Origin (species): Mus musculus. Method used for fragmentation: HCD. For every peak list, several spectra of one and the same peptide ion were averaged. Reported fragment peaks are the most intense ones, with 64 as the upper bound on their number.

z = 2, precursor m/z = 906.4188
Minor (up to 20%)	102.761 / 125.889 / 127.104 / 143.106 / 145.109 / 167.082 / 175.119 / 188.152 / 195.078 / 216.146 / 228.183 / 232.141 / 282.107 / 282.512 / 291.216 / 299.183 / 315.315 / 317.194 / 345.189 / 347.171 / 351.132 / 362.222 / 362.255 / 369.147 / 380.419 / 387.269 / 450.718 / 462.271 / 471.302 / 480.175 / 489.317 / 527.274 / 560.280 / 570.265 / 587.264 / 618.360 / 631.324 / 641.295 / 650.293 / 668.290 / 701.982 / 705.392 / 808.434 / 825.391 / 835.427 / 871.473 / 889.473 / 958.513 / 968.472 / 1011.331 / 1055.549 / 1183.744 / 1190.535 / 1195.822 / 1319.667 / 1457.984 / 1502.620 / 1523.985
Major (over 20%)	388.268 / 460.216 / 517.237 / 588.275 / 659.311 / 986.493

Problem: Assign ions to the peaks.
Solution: 291.22 -> y1+, 388.27 -> y2+, 489.32 -> y3+, 618.36 -> y4+, 705.39 -> y5+, 889.47 -> y7+, 216.15 -> b1+, 345.19 -> b2+, 460.22 -> b3+, 517.24 -> b4+, 588.28 -> b5+, 659.31 -> b6+, 471.30 -> y3-H2O+, 871.47 -> y7-H2O+, 1055.55 -> y9-H3PO4+, 570.27 -> b5-H2O+, 641.30 -> b6-H2O+, 825.39 -> b8-H3PO4+, 188.15 -> a1+, 317.19 -> a2+, 560.28 -> a5+, 631.32 -> a6+, 145.11 -> tag ion

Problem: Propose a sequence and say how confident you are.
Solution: [iTRAQ4plex]-AEDGAAPS[Phospho]PSSETPK[iTRAQ4plex] (0.98)

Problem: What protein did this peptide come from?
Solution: Myristoylated alanine-rich C-kinase substrate (Marcks, P26645), residues 131 to 145.